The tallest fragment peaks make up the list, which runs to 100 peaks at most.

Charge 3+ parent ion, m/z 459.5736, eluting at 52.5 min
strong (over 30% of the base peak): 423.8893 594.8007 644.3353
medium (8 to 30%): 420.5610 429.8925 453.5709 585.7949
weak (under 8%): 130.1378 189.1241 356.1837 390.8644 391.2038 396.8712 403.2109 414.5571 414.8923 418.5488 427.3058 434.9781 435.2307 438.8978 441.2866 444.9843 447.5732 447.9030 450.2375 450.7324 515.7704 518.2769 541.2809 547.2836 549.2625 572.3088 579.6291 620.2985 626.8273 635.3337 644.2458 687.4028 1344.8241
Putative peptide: GMRGAFGKPQGTVA (very likely, 90%)
Theoretical neutral mass: 1375.7031 Da
Error: -3.0 ppm
Explained intensity: 55%
Observed mass: 1375.699 Da
Stretches of unproven order: G1-F6, G7-K8, P9-Q10, G11-T12
Ion assignments:
* 189.1241 = y2
* 403.2109 = b8++
* 453.5709 = precursor-H2O+++
* 515.7704 = b10++
* 572.3088 = y6
* 585.7949 = b12-H2O++
* 594.8007 = b12++
* 620.2985 = b6
* 635.3337 = b13-H2O++
* 644.3353 = b13++

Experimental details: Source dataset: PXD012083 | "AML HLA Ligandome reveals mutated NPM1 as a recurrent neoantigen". Species sampled: Homo sapiens. Recorded for this sample: material: peripheral blood mononuclear cells; clinical group: acute myeloid leukemia; extract: HLA-bound peptides (immunoprecipitation). These are peptides measured without any protease digest. The spectra were recorded with CID fragmentation.